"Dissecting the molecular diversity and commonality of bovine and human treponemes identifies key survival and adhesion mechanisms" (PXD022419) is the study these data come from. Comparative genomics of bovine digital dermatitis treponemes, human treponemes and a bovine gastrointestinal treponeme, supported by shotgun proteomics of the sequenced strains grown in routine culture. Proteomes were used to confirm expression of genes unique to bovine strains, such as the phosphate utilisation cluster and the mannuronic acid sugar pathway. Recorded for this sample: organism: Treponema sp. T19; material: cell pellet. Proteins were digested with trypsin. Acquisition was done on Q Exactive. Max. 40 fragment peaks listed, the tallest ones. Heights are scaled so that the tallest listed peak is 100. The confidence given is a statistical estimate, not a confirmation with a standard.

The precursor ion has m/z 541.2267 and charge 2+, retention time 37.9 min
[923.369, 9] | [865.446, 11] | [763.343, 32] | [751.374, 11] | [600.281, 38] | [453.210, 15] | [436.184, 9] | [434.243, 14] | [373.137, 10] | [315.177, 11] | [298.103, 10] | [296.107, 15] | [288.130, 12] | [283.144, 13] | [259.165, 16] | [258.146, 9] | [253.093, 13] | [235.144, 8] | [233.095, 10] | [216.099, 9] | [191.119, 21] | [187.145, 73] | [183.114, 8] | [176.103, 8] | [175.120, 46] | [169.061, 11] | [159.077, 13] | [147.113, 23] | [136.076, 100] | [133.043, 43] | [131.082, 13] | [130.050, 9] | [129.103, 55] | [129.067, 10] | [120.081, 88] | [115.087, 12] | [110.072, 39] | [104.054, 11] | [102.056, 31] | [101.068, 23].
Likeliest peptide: TGC[Carbamidomethyl]YFYDR, 0.99
Molecular formula: C48H64N12O15S | Protein match: Oligopeptide/dipeptide ABC transporter, ATP-binding protein domain (HMPREF9195_01270, A0AA87NUN2) | Residues: 299-306
Ions assigned: 136.08 [Imm-Y], 120.08 [Imm-F], 175.12 [y1], 133.04 [Imm-C(cam)], 600.28 [y4], 763.34 [y5], 453.21 [y3], 159.08 [b2], 131.08 [a2], 923.37 [y6], 436.18 [y3-17]